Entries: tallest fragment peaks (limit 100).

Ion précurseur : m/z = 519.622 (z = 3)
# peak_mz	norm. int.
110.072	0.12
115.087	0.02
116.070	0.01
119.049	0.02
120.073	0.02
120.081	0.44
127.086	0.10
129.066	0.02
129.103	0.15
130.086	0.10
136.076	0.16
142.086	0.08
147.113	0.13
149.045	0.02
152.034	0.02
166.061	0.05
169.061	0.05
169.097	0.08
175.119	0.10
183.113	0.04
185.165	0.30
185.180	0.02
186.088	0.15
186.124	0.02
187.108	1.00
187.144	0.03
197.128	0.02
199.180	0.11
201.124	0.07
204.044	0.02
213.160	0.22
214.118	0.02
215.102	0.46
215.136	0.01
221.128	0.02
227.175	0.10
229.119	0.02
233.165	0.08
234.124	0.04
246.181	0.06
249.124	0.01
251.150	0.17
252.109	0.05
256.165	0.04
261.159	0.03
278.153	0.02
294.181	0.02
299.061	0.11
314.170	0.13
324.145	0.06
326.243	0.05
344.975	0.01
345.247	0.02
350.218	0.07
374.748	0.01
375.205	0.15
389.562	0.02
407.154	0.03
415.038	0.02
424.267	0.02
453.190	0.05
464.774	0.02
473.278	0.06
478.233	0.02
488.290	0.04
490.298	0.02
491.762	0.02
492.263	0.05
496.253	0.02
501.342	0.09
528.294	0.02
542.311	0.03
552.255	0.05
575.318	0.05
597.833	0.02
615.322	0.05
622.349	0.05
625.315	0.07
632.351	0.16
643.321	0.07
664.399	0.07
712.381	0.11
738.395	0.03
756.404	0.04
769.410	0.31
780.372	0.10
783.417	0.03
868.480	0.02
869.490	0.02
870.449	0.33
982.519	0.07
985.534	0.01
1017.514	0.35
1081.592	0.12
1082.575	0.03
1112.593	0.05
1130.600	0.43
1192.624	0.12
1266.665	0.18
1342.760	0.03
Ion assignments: 110.072 is immonium H; 120.081 is immonium F; 129.103 is y1-H2O; 130.086 is y1-NH3; 147.113 is y1; 183.113 is internal SL-H2O; 185.165 is internal VI-CO; 187.108 is a2; 199.180 is internal IL-CO; 201.124 is internal SL; 213.160 is internal VI; 215.102 is b2; 227.175 is internal IL; 233.165 is internal LF-CO; 261.159 is internal LF; 278.153 is y2; 314.170 is b3; 326.243 is internal VIL; 375.205 is y3; 488.290 is y4; 575.318 is y5; 622.349 is y11 2+; 712.381 is y6; 783.417 is y7; 870.449 is y8; 1017.514 is y9; 1112.593 is y10-H2O; 1130.600 is y10; 1342.760 is y12
Top hit: DVVILFSAHSLPMK (99%)
Formula: C72H117N17O19S
Matched intensity: 58%
Cleavages seen: 12 of 13
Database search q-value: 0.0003
From protein: Ferrochelatase (NEMVEDRAFT_v1g186132, A7S629)
Position in protein: 239-252
Taxon: Nematostella vectensis
Neutral mass: 1555.844 Da

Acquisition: The sample was sourced from Nematostella vectensis. The peptides result from digestion with trypsin. MS instrument: Q Exactive. Where isotope peaks gave a fragment's charge, it was converted to its singly charged m/z.